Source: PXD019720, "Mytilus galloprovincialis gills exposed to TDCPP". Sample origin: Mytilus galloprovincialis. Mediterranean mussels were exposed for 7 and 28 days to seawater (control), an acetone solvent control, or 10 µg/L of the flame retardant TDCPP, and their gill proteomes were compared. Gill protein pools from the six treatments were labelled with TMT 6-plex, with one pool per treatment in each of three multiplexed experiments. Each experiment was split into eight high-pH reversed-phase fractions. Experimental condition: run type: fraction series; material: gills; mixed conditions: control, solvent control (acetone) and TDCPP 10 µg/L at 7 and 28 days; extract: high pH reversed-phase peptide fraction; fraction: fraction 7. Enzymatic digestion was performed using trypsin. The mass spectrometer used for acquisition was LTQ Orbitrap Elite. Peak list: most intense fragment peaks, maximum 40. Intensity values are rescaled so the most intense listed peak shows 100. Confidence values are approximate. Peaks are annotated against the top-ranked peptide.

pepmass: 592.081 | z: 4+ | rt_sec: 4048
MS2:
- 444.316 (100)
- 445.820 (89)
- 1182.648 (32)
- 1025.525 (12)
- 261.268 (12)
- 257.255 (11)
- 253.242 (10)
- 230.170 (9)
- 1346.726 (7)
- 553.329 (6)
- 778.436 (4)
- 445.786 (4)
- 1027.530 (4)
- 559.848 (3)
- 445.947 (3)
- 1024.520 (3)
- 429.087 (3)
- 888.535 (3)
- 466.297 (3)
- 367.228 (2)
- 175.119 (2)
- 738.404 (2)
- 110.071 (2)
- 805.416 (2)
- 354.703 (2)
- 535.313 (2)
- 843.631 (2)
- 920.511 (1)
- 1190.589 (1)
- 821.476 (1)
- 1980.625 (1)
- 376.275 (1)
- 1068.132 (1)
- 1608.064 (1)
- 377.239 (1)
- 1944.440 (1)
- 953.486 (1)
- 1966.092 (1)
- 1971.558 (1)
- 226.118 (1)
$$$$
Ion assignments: 376.28: y1 +K(+229.16), 1346.73: y11, 367.23: b1 +(+229.16)-H, 466.30: b2 +V, 553.33: b3 +S, 778.44: b6 +PAG, 920.51: b8 +AA, 535.31: b3-H2O, 110.07: imm(H), 230.17: intact tag
Peptide call: (+229.16)-HVSPAGAAVGGQGLSEADRK(+229.16)
Match confidence: 90%
Modified residues: a TMT 6/10/11-plex tag on the N-terminus and a TMT 6/10/11-plex tag on K20; Monoisotopic mass: 2364.2916 Da; Backbone bonds with an ion: 7 of 19; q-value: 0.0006; Precursor neutral mass: 2364.295 Da; Residues whose order the peaks leave open: P4-G6, G10-R19